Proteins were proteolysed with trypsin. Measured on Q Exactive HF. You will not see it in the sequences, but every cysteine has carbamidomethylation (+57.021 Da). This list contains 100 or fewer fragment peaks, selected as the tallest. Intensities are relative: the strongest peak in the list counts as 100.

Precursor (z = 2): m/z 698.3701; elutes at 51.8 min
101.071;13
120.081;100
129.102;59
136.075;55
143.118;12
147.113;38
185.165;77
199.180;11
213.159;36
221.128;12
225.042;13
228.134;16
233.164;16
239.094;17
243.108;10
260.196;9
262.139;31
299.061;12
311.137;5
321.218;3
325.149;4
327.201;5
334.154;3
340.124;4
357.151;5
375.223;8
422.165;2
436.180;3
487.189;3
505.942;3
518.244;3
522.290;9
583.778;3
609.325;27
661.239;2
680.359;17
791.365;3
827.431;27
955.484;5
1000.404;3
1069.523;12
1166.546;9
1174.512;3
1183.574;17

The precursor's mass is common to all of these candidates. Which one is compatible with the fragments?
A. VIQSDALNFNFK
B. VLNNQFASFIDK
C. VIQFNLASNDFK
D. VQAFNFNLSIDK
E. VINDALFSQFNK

B. The counts of b and y ions that match are 3 for A, 12 for B, 3 for C, 4 for D and 5 for E.

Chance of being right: 99%
Peak annotations:
- immonium Q, 101.071
- immonium F, 120.081
- y1-H2O, 129.102
- y1, 147.113
- a2, 185.165
- b2, 213.159
- LN internal, 228.134
- NQ internal, 243.108
- y2, 262.139
- b3, 327.201
- NNQ internal, 357.151
- y3, 375.223
- y4, 522.290
- y10-NH3 2+, 583.778
- y5, 609.325
- y6, 680.359
- y7, 827.431
- y8, 955.484
- y9, 1069.523
- y10-NH3, 1166.546
- y10, 1183.574